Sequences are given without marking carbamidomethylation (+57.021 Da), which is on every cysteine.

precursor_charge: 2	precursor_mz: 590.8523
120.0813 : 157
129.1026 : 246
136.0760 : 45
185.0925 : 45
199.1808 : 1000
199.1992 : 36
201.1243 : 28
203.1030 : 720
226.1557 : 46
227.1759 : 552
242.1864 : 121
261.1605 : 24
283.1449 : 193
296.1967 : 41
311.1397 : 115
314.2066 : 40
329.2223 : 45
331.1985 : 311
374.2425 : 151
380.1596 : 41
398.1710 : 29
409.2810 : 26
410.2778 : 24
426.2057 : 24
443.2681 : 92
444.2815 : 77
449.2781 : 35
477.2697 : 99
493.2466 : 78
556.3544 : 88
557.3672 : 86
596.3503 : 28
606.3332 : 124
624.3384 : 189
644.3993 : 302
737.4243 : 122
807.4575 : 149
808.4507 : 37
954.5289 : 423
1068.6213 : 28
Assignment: IIFYSLIKPS
Certainty: 99%
Calculated mass: 1179.6903 Da
Precursor error: -0.3 ppm
Intensity explained: 87%
Protein match: ATP-dependent RNA helicase SUPV3L1, mitochondrial (SUPV3L1, Q8IYB8)
Precursor neutral mass: 1179.690 Da
Residues the ladder does not order: P9-S10
Ions assigned: 120.0813 = Imm-F, 136.0760 = Imm-Y, 185.0925 = y(2)-H2O, 199.1808 = a(2), 201.1243 = internal SL, 203.1030 = y(2), 226.1557 = internal KP, 227.1759 = b(2), 242.1864 = internal IK, 261.1605 = internal IF, 283.1449 = internal FY-CO, 296.1967 = internal SLI-H2O, 311.1397 = internal FY, 314.2066 = internal SLI, 331.1985 = y(3), 374.2425 = b(3), 380.1596 = internal FYS-H2O, 398.1710 = internal FYS, 444.2815 = y(4), 477.2697 = internal YSLI, 557.3672 = y(5), 606.3332 = b(5)-H2O, 624.3384 = b(5), 644.3993 = y(6), 737.4243 = b(6), 807.4575 = y(7), 954.5289 = y(8)

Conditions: Organism(s): Homo sapiens. The fragmentation method was HCD.